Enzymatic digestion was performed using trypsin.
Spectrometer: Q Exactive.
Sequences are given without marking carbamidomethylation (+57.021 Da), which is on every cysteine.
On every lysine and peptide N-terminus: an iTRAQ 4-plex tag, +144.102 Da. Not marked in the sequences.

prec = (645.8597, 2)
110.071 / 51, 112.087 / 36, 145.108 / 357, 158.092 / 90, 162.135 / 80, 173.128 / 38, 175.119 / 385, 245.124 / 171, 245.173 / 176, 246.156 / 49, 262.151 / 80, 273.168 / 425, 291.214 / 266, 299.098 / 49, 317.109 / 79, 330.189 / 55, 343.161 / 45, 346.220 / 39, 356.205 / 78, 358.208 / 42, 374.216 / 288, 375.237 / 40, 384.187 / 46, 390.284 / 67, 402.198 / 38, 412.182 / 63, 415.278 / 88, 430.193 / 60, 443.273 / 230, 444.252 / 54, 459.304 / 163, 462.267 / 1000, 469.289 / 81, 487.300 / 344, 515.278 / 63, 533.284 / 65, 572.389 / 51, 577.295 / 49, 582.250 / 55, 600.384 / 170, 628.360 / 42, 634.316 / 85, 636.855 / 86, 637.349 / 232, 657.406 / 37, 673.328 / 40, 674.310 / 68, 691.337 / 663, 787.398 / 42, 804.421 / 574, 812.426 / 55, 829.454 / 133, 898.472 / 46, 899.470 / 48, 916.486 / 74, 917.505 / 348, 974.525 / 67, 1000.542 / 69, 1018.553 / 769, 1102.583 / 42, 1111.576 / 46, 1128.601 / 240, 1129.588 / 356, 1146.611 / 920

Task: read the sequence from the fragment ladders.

Taking the precursor at m/z 645.8597 with its charge of 2+, we get a neutral mass of 1289.705 Da.

Series: y; read from: C-terminus; start: water plus a proton (19.018):
y1 175.119: +156.101 = R
y2 262.151: +87.032 = S
y3 375.237: +113.086 = L/I
y4 462.267: +87.030 = S
y5 577.295: +115.028 = D
y6 634.316: +57.021 = G
y7 691.337: +57.021 = G
y8 804.421: +113.084 = L/I
y9 917.505: +113.084 = L/I
y10 1018.553: +101.048 = T
From: last y ion; to: whole peptide (MH+); difference: 272.16 = Q with the terminal +144.10

b series, N-terminal residue first, counted from a proton (1.007):
b1 273.168: +272.161 = Q with the terminal +144.10
b2 374.216: +101.048 = T
b3 487.300: +113.084 = L/I
b4 600.384: +113.084 = L/I
b5 657.406: +57.022 = G
b7 829.454: +172.048 = possibly D + G (order not shown)
b8 916.486: +87.032 = S
The gap from the last b ion to the whole peptide (MH+, less water) is 356.22, which corresponds to unidentified residues

Peptide: QTLLGGDSISR | calculated mass: 1289.706 Da. The ladders do not distinguish L from I.

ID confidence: 99%
Interpreted peaks:
mz,ion
175.12,y1
262.15,y2
375.24,y3
462.27,y4
577.30,y5
634.32,y6
691.34,y7
804.42,y8
917.51,y9
1018.55,y10
273.17,b1
374.22,b2
487.30,b3
600.38,b4
657.41,b5
829.45,b7
916.49,b8
158.09,y1-17
245.12,y2-17
358.21,y3-17
444.25,y4-18
673.33,y7-18
674.31,y7-17
787.40,y8-17
1000.54,y10-18
356.21,b2-18
469.29,b3-18
812.43,b7-17
898.47,b8-18
245.17,a1
346.22,a2
459.30,a3
572.39,a4
636.86,precursor-18(2+)
637.35,precursor-17(2+)
317.11,internal GGDS
343.16,internal LGGD
112.09,Imm-R-17
145.11,tag ion
899.47,b8-18 isotope